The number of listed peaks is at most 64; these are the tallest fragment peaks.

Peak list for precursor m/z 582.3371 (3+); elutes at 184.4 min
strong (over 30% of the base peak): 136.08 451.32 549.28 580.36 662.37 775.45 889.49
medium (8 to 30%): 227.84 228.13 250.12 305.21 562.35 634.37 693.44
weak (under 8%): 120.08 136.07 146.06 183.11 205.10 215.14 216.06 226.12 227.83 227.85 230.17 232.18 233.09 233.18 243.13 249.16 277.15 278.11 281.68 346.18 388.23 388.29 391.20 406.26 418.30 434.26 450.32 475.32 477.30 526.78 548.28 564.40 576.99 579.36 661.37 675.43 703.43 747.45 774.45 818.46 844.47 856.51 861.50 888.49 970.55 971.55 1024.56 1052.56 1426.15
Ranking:
* (+304.21)-EDILNYLEK(+304.21) [near certain]
Modifications: a TMTpro tag on the N-terminus and a TMTpro tag on K9 | Molecular formula: C67[13C]14H131N13[15N]4O24 | Mass error: -0.5 ppm | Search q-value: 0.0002 | Organism: Homo sapiens | Order not fixed by the main ion series: none
Labelled peaks:
ion	m/z
imm. Y	136.08
b2+	549.28
b3+	662.37
y2+	580.36
b5+	889.49
y1+	451.32
b4+	775.45
y3+	693.44
y2-H2O+	562.35
a3+	634.37
internal-NY-CO	250.12
intact tag	305.21
internal-LN	228.13
b1+	434.26
b6+	1052.56
a5+	861.50
internal-YL-CO	249.16
y4+	856.51
a4+	747.45
internal-NY	278.11
a6+	1024.56
y2-H2O++	281.68
internal-LNY	391.20
internal-LE-CO	215.14
internal-LE	243.13
a1+	406.26
y5+	970.55
y3-H2O+	675.43
internal-YL	277.15

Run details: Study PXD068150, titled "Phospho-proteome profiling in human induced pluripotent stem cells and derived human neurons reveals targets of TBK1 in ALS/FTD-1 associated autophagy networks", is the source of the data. Sample origin: Homo sapiens. Sample conditions: method: TMTpro 18-plex, Orbitrap HCD MS2. Digest: trypsin. The experiment used HCD for fragmentation.